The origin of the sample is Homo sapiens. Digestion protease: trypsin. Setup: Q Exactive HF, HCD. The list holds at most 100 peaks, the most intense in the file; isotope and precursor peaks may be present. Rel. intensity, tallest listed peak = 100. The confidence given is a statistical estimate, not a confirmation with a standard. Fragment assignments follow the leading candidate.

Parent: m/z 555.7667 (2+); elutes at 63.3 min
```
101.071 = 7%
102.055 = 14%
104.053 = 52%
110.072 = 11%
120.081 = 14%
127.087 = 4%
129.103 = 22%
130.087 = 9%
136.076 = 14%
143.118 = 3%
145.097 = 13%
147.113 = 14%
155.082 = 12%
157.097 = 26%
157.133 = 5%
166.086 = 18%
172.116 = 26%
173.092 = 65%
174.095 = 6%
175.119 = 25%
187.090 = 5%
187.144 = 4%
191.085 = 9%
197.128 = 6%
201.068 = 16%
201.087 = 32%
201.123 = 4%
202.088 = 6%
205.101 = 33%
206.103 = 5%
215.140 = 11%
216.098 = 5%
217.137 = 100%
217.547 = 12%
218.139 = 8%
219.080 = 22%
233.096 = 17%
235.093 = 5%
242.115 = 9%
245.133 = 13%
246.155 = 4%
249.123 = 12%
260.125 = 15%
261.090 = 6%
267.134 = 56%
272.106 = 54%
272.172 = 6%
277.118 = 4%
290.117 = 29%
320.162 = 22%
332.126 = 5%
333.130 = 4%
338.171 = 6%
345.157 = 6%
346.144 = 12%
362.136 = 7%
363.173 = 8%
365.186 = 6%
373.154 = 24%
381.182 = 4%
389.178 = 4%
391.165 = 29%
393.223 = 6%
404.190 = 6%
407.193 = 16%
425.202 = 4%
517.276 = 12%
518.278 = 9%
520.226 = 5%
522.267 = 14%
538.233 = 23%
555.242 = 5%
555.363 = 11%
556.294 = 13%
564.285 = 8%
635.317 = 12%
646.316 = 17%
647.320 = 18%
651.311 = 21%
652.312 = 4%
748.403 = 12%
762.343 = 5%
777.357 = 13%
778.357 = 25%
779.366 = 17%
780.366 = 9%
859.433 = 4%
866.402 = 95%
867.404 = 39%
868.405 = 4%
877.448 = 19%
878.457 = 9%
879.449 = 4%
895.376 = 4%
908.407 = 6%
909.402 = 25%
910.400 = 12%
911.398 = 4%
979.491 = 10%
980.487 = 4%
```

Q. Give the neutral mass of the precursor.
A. Evaluating 2 × (m/z − 1.00728) gives 1109.519 Da.

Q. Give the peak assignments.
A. [(175.119, "y1 +R"), (246.155, "y2 +A"), (393.223, "y3 +F"), (522.267, "y4 +E"), (651.311, "y5 +E"), (866.402, "y7 +SQ"), (979.491, "y8 +I"), (245.133, "b2 +MI"), (762.343, "y6-NH3"), (381.182, "y6-H2O++"), (217.137, "a2"), (101.071, "imm Q"), (102.055, "imm E"), (104.053, "imm M"), (120.081, "imm F"), (218.139, "a2 M+1"), (652.312, "y5 M+1"), (867.404, "y7 M+1"), (868.405, "y7 M+2"), (980.487, "y8 M+1")]

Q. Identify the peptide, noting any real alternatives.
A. MISQEEFAR
Confidence: 99%
Another precursor seems to contribute: AEMMELNDR, 2+, precursor 554.74. Ions: b2 201.087, b3 332.126, y3 404.190, y4 517.276, y5 646.316, y6 777.357